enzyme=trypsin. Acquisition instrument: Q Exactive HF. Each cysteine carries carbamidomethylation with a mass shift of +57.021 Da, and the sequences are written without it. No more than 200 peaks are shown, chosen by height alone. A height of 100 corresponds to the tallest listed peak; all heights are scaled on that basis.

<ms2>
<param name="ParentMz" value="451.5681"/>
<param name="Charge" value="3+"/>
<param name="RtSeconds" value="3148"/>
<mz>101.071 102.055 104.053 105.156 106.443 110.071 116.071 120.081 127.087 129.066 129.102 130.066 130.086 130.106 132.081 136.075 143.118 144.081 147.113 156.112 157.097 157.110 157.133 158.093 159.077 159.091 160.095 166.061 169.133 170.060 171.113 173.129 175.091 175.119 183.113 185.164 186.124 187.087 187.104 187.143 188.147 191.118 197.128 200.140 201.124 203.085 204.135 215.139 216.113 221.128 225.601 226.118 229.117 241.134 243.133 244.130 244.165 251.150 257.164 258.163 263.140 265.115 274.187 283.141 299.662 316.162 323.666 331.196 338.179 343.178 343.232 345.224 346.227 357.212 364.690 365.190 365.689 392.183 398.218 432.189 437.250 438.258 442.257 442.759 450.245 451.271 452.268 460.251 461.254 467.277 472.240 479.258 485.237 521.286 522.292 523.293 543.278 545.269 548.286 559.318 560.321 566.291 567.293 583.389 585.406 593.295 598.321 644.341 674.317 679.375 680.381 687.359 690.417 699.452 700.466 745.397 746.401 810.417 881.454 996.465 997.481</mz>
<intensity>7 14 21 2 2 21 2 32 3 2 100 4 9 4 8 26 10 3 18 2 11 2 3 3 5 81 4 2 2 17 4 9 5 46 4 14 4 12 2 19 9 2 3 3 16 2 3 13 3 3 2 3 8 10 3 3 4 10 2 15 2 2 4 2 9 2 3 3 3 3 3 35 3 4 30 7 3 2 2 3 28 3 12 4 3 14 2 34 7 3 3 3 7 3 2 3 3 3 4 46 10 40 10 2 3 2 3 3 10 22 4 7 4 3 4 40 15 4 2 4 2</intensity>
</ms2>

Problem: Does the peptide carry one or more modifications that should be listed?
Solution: Nope.

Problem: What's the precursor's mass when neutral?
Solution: Neutral mass = 3 × (m/z − 1.00728) = 1351.682 Da.

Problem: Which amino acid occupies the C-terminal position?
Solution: Arginine, written R.

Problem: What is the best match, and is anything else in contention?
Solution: IDKDAMLEYVR
Certainty: confident

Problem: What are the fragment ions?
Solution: y1 175.119 | y4 566.291 | y3 437.250 | imm. Y 136.075 | y5 679.375 | imm. M 104.053 | a2 201.124 | imm. E 102.055 | b6 674.317 | y4 13C 567.293 | b2 229.117 | y4-H2O 548.286 | y2 274.187 | y5 13C 680.381 | y6 810.417 | b3 357.212 | y1-NH3 158.093 | y3 13C 438.258 | b4 472.240 | b5 543.278 | y7 881.454 | b5-H2O²⁺ 263.140 | y2-NH3 257.164 | y1-H2O 157.110 | EYV internal 392.183

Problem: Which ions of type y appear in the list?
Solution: y1, y2, y3, y4, y5, y6 and y7.

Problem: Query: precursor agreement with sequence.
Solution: m/z (calc) = 451.5675; error = +1.4 ppm.

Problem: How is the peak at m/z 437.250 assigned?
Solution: m/z: 437.250 | Ion: y3 | Description: the last 3 residues (YVR), charge 1+

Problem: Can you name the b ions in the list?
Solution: b2, b3, b4, b5 and b6.